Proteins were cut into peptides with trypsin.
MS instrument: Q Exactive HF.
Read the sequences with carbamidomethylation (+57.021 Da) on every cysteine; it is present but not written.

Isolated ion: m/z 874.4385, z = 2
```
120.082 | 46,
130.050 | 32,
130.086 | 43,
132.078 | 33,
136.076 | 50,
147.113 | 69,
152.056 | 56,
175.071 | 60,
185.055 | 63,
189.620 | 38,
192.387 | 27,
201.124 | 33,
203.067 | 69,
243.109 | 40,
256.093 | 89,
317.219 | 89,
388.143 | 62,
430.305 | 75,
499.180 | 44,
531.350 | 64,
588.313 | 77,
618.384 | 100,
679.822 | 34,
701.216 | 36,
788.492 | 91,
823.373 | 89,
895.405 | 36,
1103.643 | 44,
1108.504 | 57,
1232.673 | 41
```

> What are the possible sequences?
{"DSANQEDISGLSTLGLK": "99%"}

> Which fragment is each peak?
y1-NH3 130.086; y1 147.113; a2 175.071; b2-H2O 185.055; IS internal 201.124; b2 203.067; NQ internal 243.109; b3-H2O 256.093; y3 317.219; b4 388.143; y4 430.305; b5-NH3 499.180; y5 531.350; y6 618.384; y8 788.492; y11 1103.643; y12 1232.673

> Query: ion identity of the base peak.
The peak at m/z 618.384 is the ion y6, which here means the last 6 residues (STLGLK), charge 1+.

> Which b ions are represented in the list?
b2 and b4.

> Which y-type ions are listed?
y1, y3, y4, y5, y6, y8, y11 and y12.